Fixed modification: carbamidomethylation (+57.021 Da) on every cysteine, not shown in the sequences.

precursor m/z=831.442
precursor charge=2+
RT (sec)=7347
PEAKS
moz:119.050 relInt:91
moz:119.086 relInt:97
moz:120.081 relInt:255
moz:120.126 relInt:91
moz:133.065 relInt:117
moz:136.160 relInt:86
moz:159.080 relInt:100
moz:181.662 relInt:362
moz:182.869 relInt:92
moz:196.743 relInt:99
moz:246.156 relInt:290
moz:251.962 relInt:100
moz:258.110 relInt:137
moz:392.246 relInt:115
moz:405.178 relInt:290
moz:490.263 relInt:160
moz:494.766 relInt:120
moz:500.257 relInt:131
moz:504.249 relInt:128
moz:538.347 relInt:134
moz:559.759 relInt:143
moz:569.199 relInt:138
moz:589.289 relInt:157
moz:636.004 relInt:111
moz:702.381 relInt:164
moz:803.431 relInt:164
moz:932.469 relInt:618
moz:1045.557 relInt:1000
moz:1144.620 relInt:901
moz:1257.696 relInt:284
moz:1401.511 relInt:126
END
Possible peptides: {"EGAFIVIETLIDDAR": 0.99}
PTMs: none | Chemical formula: C74H120N18O25 | Calculated mass: 1660.8672 Da | Intensity explained: 65% | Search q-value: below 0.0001 | Order not shown by the fragments: E1-A3, I11-D13, A14-R15
Assigned peaks: {"1045.557": "y9+", "1144.620": "y10+", "932.469": "y8+", "246.156": "y2+", "405.178": "b4+", "1257.696": "y11+", "120.081": "F immonium", "702.381": "y6+", "803.431": "y7+", "589.289": "y5+", "258.110": "b3+", "500.257": "b5-H2O+"}

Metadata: Species: Mycobacterium tuberculosis H37Rv. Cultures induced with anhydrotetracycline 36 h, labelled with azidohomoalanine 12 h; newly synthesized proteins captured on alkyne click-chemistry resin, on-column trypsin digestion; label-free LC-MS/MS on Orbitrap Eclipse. Digestion of the proteins employed trypsin. Mass spectrometer used: Orbitrap Eclipse.